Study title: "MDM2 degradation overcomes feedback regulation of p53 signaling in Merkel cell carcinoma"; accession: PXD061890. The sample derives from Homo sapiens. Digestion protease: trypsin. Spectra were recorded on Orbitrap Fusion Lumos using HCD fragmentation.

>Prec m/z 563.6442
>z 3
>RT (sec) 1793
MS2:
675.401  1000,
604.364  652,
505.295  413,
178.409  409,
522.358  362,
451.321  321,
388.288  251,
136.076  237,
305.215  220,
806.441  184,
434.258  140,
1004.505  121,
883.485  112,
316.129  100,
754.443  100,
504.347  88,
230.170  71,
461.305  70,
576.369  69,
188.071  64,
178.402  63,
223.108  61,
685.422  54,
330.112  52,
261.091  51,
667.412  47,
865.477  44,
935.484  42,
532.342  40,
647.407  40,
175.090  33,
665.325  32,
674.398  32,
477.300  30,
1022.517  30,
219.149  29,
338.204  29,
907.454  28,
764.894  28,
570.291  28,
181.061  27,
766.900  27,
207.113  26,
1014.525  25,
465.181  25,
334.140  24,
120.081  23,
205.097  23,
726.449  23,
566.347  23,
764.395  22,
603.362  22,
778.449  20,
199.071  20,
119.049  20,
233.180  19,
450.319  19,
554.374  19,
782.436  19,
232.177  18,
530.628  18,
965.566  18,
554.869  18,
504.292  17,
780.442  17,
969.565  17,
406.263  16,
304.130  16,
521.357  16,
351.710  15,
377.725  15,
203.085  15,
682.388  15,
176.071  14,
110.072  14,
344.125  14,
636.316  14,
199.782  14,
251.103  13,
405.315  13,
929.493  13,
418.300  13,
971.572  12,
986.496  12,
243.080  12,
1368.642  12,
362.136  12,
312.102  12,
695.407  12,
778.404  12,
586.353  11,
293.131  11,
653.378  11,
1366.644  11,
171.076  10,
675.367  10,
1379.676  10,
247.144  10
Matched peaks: {"136.076": "Imm-Y", "171.076": "internal ES[-18.0106]-CO", "175.090": "internal AM-CO", "181.061": "internal ES[-18.0106]-H2O", "199.071": "internal ES[-18.0106]", "203.085": "internal AM", "243.080": "internal ME-H2O", "261.091": "internal ME", "304.130": "internal S[-18.0106]YA", "305.215": "whole tag", "312.102": "internal MES[-18.0106]-H2O", "330.112": "internal MES[-18.0106]", "344.125": "internal ES[-18.0106]Y-H2O", "362.136": "internal ES[-18.0106]Y", "377.725": "y4++", "406.263": "a1", "434.258": "b1", "451.321": "y1", "477.300": "a2", "504.347": "y2-H2O", "505.295": "b2", "522.358": "y2", "576.369": "a3", "586.353": "b3-H2O", "604.364": "b3", "647.407": "a4", "667.412": "y3-H2O", "675.401": "b4", "685.422": "y3", "754.443": "y4", "778.449": "a5", "806.441": "b5", "865.477": "y5-H2O", "883.485": "y5", "935.484": "b6", "986.496": "b7-H2O", "1004.505": "b7", "1014.525": "y6"}
First choice: [+304.2071]-EAVAMES[-18.0106]YAK[+304.2071]
Confidence: 0.90
Mods: a TMTpro tag on the N-terminus, dehydration on S7 and a TMTpro tag on K10 | Molecular formula: C63[13C]14H123N13[15N]4O22S | Monoisotopic mass: 1687.9100 Da | Share of listed intensity explained: 69% | Cleavages seen: 9 of 9 | Protein match: T-complex protein 1 subunit beta (CCT2, P78371) | Residues: 432-441 | Species: Homo sapiens | Observed mass: 1687.911 Da | Order taken from the database: none